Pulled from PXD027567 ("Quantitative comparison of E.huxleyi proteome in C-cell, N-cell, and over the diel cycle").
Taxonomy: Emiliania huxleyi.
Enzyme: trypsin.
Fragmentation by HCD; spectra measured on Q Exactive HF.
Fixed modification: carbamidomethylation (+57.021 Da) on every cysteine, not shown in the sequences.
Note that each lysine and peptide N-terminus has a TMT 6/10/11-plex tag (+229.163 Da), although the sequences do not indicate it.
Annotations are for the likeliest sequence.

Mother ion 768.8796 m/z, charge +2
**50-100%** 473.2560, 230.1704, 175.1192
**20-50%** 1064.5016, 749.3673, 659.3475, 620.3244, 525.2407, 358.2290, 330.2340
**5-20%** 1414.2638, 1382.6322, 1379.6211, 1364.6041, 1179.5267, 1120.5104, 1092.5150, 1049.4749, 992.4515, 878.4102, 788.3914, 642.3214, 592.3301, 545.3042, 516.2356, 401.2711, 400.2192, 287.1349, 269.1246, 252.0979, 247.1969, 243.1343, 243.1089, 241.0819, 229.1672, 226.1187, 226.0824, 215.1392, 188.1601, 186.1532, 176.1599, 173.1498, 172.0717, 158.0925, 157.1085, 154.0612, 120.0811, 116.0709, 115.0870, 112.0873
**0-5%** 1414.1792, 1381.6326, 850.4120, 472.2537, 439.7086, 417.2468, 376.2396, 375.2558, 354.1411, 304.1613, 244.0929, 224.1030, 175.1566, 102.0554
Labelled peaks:
ion	m/z
immonium E	102.0554
immonium R-NH3	112.0873
immonium F	120.0811
y_1-H2O	157.1085
y_1-NH3	158.0925
internal-NG	172.0717
y_1	175.1192
internal-LE-CO	215.1392
internal-EN-H2O	226.0824
tag ion	230.1704
internal-NGA	243.1089
internal-LE	243.1343
internal-EN	244.0929
y_2-NH3	287.1349
y_2	304.1613
a_1	330.2340
b_1	358.2290
y_3-NH3	400.2192
y_3	417.2468
b_2	473.2560
y_5	545.3042
a_3	592.3301
b_3	620.3244
y_6-NH3	642.3214
y_6	659.3475
b_4	749.3673
y_7	788.3914
a_5	850.4120
b_5	878.4102
b_6	992.4515
b_7	1049.4749
y_9	1064.5016
a_8	1092.5150
b_8	1120.5104
y_10	1179.5267
Sequences that fit:
1. QDFEENGALER | very strong, 99%
Elemental formula: C62[13C]4H102N17[15N]O24; Monoisotopic mass: 1535.7419 Da; Error: +1.8 ppm; Intensity explained: 75%; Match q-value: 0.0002